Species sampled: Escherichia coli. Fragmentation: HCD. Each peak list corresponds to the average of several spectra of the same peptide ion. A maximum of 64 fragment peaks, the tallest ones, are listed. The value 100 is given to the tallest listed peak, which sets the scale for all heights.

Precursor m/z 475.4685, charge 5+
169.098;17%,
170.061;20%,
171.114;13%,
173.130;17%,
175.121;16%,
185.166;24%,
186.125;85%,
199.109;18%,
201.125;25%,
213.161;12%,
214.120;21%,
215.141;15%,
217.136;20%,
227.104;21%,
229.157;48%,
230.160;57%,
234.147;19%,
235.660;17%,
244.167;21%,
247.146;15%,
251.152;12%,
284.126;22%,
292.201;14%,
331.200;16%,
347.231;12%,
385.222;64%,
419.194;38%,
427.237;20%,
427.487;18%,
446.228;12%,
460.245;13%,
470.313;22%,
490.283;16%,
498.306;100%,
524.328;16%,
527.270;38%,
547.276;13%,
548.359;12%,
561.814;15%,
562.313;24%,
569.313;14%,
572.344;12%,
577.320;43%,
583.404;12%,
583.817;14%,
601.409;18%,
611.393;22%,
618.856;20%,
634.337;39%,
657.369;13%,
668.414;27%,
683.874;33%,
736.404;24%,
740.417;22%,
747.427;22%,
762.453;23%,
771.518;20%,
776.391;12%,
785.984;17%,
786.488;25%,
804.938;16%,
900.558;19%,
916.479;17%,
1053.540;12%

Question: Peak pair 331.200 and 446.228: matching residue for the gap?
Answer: A residue mass of 115.027, that of aspartate (D), matches the observed gap of 115.028.

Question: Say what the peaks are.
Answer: y2 at 244.167, int(GPE) at 284.126, y3 at 331.200, b3 at 385.222, y4 at 446.228, a4 at 470.313, b4 at 498.306, y9²⁺ at 527.270, y15³⁺ at 569.313, a5 at 583.404, y10²⁺ at 583.817, b5 at 611.393, y11²⁺ at 634.337, b6 at 668.414, y12²⁺ at 683.874, y13²⁺ at 740.417, y14²⁺ at 804.938, y8 at 916.479, y9 at 1053.540

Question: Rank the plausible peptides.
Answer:
  IRDIIGPELVTLHNLKDDSPK (confident)

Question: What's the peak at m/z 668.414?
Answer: That's b6 at m/z 668.414, in other words the first 6 residues (IRDIIG), charge 1+.

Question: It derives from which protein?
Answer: Flavodoxin 2 (fldB, P0ABY4), residues 21 to 41.